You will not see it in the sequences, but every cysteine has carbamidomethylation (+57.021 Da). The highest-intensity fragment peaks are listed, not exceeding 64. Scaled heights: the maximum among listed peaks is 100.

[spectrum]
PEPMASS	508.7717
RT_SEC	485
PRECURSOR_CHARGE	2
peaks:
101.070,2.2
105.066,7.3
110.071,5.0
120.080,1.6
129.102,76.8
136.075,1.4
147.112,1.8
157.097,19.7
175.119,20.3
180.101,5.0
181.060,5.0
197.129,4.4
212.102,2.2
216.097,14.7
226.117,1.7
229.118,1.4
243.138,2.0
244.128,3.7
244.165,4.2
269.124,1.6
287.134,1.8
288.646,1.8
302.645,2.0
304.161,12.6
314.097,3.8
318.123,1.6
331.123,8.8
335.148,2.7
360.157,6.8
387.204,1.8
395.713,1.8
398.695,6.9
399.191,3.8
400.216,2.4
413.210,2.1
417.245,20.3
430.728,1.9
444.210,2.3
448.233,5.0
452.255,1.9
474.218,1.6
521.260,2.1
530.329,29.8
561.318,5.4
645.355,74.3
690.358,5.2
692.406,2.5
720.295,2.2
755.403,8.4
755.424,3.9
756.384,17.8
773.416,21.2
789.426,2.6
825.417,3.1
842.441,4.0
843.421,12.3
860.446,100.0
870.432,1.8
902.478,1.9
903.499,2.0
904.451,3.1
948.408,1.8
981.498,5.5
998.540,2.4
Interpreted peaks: immonium Q = 101.070; a2 = 129.102; b2 = 157.097; y1 = 175.119; internal SQ = 216.097; b3-H2O = 226.117; internal DL = 229.118; b3 = 244.128; y2-NH3 = 287.134; y2 = 304.161; internal SQD = 331.123; y3-NH3 = 400.216; y3 = 417.245; y7(2+) = 430.728; internal SQDL = 444.210; y4 = 530.329; y5 = 645.355; y6-H2O = 755.403; y6-NH3 = 756.384; y6 = 773.416; y7-NH3 = 843.421; y7 = 860.446
Best match: GVSQDLLER
Match probability: 0.99
Explained intensity: 77%
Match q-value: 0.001
Precursor neutral mass: 1015.529 Da

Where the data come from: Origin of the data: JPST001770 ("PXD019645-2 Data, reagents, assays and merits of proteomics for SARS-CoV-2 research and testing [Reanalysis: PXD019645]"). Digestion: trypsin. For these measurements the instrument was Orbitrap Fusion Lumos.